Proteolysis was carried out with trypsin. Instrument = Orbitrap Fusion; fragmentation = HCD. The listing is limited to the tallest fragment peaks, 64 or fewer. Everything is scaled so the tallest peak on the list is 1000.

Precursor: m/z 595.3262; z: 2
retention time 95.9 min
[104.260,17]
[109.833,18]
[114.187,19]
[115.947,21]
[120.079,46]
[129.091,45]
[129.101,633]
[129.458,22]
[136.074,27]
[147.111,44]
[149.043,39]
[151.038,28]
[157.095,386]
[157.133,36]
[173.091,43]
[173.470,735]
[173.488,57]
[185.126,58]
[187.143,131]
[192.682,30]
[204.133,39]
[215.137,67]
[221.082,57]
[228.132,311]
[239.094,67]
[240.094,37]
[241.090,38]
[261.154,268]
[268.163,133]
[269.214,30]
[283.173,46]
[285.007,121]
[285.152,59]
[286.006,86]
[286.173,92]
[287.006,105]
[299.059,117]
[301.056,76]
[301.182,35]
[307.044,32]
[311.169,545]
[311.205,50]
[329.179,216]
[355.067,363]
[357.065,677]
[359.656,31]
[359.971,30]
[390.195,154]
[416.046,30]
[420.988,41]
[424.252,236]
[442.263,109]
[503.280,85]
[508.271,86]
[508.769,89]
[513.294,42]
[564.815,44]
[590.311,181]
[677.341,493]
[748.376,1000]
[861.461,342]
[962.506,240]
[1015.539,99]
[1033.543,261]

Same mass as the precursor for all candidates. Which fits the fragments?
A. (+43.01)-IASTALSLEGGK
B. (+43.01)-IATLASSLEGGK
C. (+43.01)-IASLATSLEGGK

Answer: B

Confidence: 0.90
Peak labels:
y1 147.11
y2 204.13
y3 261.15
y4 390.20
y5 503.28
y6 590.31
y7 677.34
y8 748.38
y9 861.46
y10 962.51
y11 1033.54
b1 157.10
b2 228.13
b3 329.18
b4 442.26
b5 513.29
y11-H2O 1015.54
y11-H2O++ 508.27
b3-H2O 311.17
b4-H2O 424.25
a1 129.10
a3 301.18
int(LA-CO) 157.13
int(AT) 173.09
int(LA) 185.13
int(TL-CO) 187.14
int(TL) 215.14
int(ATL-H2O) 268.16
int(ATL) 286.17
y11-H2O++ M+1 508.77